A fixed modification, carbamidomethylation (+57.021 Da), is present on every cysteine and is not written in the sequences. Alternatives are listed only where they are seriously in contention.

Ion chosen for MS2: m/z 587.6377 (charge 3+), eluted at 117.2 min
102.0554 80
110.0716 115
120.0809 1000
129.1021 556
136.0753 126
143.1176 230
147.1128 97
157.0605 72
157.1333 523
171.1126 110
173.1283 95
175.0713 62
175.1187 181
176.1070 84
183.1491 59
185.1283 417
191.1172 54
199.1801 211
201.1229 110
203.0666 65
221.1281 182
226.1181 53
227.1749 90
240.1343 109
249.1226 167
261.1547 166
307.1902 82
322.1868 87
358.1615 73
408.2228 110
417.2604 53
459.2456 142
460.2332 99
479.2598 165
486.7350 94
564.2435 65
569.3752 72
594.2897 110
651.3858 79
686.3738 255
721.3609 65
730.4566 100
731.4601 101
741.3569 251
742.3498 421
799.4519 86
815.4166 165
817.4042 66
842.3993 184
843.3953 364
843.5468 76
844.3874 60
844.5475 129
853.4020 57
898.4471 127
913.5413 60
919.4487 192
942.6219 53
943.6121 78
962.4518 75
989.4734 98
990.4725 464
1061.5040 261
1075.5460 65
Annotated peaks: {"120.0809": "Imm-F", "686.3738": "b6", "175.1187": "y1", "815.4166": "y6", "459.2456": "y3", "898.4471": "y7-CH4SO", "110.0716": "Imm-H", "322.1868": "y2", "799.4519": "b7", "102.0554": "Imm-E", "962.4518": "y7", "358.1615": "internal IDE"}
Candidates:
#1 KSLIDELM[Oxidation]EVQHFR	0.99
Mods: oxidation on M8; Calculated monoisotopic mass: 1759.8927 Da; Matched intensity: 24%; Backbone bonds with an ion: 6 of 13; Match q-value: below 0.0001; Precursor neutral mass: 1759.891 Da; Order not shown by the fragments: K1-E6, E9-Q11

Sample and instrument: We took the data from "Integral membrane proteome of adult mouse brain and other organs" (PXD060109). The sample material stems from Mus musculus. Sample details: genotype: wild type; material: intestine; extract: integral membrane fraction (carbonate-extracted); time: adult. Protease used: trypsin.